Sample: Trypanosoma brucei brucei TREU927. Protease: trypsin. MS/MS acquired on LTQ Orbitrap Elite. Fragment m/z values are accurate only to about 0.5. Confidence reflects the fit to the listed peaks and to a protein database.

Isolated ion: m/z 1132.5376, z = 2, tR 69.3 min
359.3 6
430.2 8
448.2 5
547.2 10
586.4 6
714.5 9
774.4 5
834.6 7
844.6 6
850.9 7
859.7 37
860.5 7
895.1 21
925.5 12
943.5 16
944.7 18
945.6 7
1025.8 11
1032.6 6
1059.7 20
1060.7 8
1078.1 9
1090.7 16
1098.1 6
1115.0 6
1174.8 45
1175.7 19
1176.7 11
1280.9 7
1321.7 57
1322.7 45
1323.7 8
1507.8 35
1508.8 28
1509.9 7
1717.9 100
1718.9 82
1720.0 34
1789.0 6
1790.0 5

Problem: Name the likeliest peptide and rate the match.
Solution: VDC(cam)TAPLWFDDTEQNLLAR [99%]

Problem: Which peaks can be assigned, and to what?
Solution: y3 at 359.3, a4 at 448.2, b5 at 547.2, y5 at 586.4, y6 at 714.5, y14^2+ at 859.7, y15^2+ at 895.1, b8-H2O at 925.5, b8 at 943.5, y8 at 944.7, y17^2+ at 1025.8, y9 at 1059.7, y9 13C at 1060.7, b9 at 1090.7, y10 at 1174.8, y10 13C at 1175.7, y11 at 1321.7, y11 13C at 1322.7, y12 at 1507.8, y12 13C at 1508.8, y14 at 1717.9, y14 13C at 1718.9, y15 at 1789.0, y15 13C at 1790.0

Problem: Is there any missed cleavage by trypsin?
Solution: No.